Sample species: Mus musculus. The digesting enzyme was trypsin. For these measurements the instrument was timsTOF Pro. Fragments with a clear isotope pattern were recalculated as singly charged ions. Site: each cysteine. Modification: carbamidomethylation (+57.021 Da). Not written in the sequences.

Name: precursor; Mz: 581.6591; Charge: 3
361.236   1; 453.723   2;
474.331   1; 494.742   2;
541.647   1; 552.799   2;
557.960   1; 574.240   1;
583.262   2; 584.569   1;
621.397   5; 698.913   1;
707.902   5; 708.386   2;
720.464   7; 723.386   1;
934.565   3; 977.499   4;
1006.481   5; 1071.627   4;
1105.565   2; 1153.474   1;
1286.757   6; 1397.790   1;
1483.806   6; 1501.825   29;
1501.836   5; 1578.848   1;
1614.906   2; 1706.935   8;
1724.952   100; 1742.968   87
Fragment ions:
ion	m/z
b7-18^2	453.723
y4	474.331
y5	621.397
y11^2	707.902
y6	720.464
y8	934.565
b8-17	1006.481
y9	1071.627
b9-17	1105.565
y11-17	1397.790
y12-18	1483.806
y12	1501.825
b13-18	1578.848
y13	1614.906
precursor	1742.968
Best candidate: QISEK(+86.04)HDVVFLITK
ID confidence: 0.90
PTMs: hydroxyisobutyrylation on K5; Molecular formula: C80H131N19O24; Calculated monoisotopic mass: 1741.9614 Da; Error: -3.4 ppm; Intensity explained: 54%; Bond coverage: 8 of 13; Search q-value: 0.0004; Specificity: one end was not made by the enzyme